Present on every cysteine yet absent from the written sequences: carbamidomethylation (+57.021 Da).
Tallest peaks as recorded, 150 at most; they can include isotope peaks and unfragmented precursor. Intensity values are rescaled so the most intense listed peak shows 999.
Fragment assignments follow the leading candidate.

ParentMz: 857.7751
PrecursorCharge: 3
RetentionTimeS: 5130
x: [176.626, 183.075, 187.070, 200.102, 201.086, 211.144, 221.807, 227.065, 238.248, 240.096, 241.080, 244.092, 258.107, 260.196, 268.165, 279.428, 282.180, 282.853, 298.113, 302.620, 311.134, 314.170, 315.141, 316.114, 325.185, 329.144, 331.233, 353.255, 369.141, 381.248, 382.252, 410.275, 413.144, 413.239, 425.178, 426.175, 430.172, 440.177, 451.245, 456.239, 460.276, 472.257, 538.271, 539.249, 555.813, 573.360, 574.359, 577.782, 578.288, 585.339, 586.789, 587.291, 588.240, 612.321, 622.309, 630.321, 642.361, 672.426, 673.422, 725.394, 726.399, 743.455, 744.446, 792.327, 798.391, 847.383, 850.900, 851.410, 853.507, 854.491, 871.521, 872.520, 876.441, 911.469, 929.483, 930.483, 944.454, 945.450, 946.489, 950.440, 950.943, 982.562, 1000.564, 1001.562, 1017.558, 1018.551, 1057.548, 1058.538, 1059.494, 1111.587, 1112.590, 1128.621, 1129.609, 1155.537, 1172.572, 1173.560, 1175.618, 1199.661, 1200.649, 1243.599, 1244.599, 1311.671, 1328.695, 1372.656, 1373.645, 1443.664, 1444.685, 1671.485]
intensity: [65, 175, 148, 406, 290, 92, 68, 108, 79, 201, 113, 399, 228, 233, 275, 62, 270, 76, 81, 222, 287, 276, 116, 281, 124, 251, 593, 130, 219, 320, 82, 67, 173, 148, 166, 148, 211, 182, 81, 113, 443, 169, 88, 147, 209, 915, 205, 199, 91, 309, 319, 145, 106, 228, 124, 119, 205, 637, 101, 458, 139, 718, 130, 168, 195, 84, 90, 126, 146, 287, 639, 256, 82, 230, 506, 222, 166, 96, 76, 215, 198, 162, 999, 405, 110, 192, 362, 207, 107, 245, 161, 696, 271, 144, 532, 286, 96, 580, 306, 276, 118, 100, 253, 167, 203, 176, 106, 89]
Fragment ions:
260.196  y2 +IK
331.233  y3 +A
460.276  y4 +E
573.360  y5 +L
672.426  y6 +V
743.455  y7 +A
871.521  y8 +Q
1000.564  y9 +E
1128.621  y10 +Q
1199.661  y11 +A
1328.695  y12 +E
211.144  b2 +IP
282.180  b3 +A
381.248  b4 +V
585.339  b6 +GF
642.361  b7 +G
929.483  b9 +TW
1057.548  b10 +Q
1172.572  b11 +D
1243.599  b12 +A
1372.656  b13 +E
853.507  y8-H2O
854.491  y8-NH3
982.562  y9-H2O
1111.587  y10-NH3
555.813  y10-H2O^2
1311.671  y12-NH3
725.394  b8-H2O
911.469  b9-H2O
1155.537  b11-NH3
353.255  a4
183.075  internal AE-H2O
187.070  internal DA
200.102  internal AQ
201.086  internal AE
240.096  internal QE-H2O
244.092  internal QD
258.107  internal QE
268.165  internal PAV
311.134  internal EAQ-H2O
314.170  internal LEA
315.141  internal WQ
316.114  internal DAE
325.185  internal PAVG
329.144  internal EAQ
413.239  internal AVLE
430.172  internal WQD
472.257  internal PAVGF
382.252  b4 iso1
574.359  y5 iso1
726.399  b8-H2O iso1
872.520  y8 iso1
930.483  b9 iso1
1001.562  y9 iso1
1112.590  y10-NH3 iso1
1244.599  b12 iso1
Best candidate: IPAVGFGTWQDAEAQEQAVLEAIK [0.90]; else PIAVGFGTWQDAEAQEQAVLEAIK [0.10]
The peaks leave doubt about the order of one residue pair.
Modifications: none; Molecular formula: C116H179N29O37; Monoisotopic mass: 2570.3017 Da; Precursor error: +0.7 ppm; Share of listed intensity explained: 70%; Bond coverage: 19 of 23; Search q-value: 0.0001; Organism: Aspergillus brasiliensis; Neutral mass: 2570.303 Da; Residues whose order the peaks leave open: I1-P2, G5-F6, T8-W9, I23-K24

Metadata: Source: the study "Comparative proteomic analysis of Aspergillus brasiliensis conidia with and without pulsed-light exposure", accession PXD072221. The sample under study is from Aspergillus brasiliensis CBS 101740. Shotgun proteomics compared Aspergillus brasiliensis conidia exposed to a high-fluence pulsed-light treatment (xenon lamp) with untreated conidia, to assess molecular alterations such as oxidative damage. Four biological replicates per condition, label-free. Recorded for this sample: strain: CBS 101740; material: conidia; treatment: untreated control; dose: 0 J/cm2. Proteins were subjected to digestion with trypsin. The instrument was Q Exactive HF.